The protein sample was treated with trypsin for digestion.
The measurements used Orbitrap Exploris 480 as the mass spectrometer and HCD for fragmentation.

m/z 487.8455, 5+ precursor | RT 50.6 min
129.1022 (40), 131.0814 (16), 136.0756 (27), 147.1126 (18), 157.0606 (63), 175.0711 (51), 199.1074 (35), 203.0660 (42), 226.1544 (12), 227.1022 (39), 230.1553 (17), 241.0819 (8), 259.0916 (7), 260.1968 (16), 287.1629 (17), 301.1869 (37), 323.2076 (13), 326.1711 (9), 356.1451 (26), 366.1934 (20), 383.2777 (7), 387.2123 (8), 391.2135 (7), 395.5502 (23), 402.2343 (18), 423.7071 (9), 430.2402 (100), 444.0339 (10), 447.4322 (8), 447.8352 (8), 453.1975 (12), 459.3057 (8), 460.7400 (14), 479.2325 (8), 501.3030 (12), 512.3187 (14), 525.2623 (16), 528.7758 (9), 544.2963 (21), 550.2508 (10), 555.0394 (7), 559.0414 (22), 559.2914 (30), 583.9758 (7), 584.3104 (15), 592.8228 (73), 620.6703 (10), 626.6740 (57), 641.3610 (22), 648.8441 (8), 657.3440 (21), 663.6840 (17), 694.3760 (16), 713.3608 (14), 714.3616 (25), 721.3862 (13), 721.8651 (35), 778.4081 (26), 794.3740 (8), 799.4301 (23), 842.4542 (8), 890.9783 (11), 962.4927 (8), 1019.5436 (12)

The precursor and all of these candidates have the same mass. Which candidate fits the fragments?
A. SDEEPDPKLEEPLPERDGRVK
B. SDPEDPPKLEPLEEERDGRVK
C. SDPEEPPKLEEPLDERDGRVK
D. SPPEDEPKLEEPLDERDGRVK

(C)

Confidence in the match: 99%
Ions assigned:
* 129.1022 = y1-H2O
* 147.1126 = y1
* 175.0711 = a2
* 199.1074 = int(PE-CO)
* 203.0660 = b2
* 226.1544 = int(PK)
* 227.1022 = int(PE)
* 230.1553 = y4(2+)
* 241.0819 = int(EE-H2O)
* 259.0916 = int(EE)
* 287.1629 = y7(3+)
* 323.2076 = int(PPK)
* 326.1711 = int(PLD)
* 356.1451 = int(PEE)
* 395.5502 = y10(3+)
* 430.2402 = y7(2+)
* 447.4322 = y19(5+)
* 453.1975 = int(PEEP)
* 459.3057 = y4
* 544.2963 = y9(2+)
* 550.2508 = int(PEEPP)
* 584.3104 = y10-NH3(2+)
* 592.8228 = y10(2+)
* 626.6740 = y16(3+)
* 657.3440 = y11(2+)
* 694.3760 = int(PPKLEE)
* 721.8651 = y12(2+)
* 778.4081 = y13(2+)
* 842.4542 = y14(2+)
* 890.9783 = y15(2+)